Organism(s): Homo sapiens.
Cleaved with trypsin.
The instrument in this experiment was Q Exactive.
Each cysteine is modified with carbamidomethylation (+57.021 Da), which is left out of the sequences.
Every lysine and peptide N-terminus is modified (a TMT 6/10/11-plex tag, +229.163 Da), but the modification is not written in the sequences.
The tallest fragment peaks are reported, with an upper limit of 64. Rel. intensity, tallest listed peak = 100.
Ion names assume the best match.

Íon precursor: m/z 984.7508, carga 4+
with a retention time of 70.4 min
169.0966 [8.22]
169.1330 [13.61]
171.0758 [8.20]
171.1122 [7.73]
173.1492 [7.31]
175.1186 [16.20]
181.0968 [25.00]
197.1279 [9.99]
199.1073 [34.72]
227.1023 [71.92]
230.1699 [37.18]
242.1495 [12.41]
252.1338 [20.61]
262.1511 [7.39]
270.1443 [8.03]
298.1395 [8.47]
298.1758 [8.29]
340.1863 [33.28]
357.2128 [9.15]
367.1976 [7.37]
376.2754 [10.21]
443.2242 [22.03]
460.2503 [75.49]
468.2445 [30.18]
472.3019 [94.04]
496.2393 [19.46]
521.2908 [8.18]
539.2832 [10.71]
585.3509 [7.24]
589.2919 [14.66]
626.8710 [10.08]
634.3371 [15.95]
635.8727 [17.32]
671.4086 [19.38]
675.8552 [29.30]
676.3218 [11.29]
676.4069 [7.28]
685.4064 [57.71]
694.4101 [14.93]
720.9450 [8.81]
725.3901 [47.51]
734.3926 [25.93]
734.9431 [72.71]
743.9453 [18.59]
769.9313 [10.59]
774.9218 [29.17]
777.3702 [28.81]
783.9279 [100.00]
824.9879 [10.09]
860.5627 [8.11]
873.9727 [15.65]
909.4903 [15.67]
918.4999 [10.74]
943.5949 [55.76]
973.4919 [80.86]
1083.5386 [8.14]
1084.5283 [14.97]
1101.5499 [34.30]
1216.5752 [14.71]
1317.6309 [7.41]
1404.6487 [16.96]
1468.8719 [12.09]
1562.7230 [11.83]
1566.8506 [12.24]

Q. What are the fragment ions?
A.
175.1186: y1 +R
262.1511: y2 +S
460.2503: y4 +PT
589.2919: y5 +E
676.3218: y6 +S
777.3702: y7 +T
973.4919: y9 +PV
1101.5499: y10 +Q
1216.5752: y11 +D
1317.6309: y12 +T
1404.6487: y13 +S
1562.7230: y15 +SA
860.5627: b4
521.2908: b5^2+ +T(ph)
634.3371: b7^2+ +PE
734.3926: b9^2+ +TV
1566.8506: b10 +V
783.9279: b10^2+
918.4999: b13^2+ +PTA
443.2242: y4-NH3
1083.5386: y10-H2O
1084.5283: y10-NH3
943.5949: b5-H3PO4
472.3019: b5-H3PO4^2+
585.3509: b7-H3PO4^2+
635.8727: b8-H3PO4^2+
675.8552: b8-H2O^2+
685.4064: b9-H3PO4^2+
725.3901: b9-H2O^2+
1468.8719: b10-H3PO4
734.9431: b10-H3PO4^2+
774.9218: b10-H2O^2+
873.9727: b12-H2O^2+
909.4903: b13-H2O^2+
169.0966: int. AP
169.1330: int. VP-CO
171.1122: int. PT-CO
181.0968: int. PT-H2O
197.1279: int. VP
199.1073: int. PT
227.1023: int. PE
242.1495: int. LQ
252.1338: int. PTA-H2O
270.1443: int. PTA
298.1395: int. APE
298.1758: int. VPT
340.1863: int. PEL
367.1976: int. PTAP
468.2445: int. PELQ
496.2393: int. PTAPE
539.2832: int. PELQA
230.1699: cleaved tag

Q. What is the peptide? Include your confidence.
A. SSVKT(ph)PETVVPTAPELQASASTDQPVTSEPTSR
Est. probability: 0.90

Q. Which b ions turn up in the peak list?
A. b4, b5, b7, b9, b10 and b13.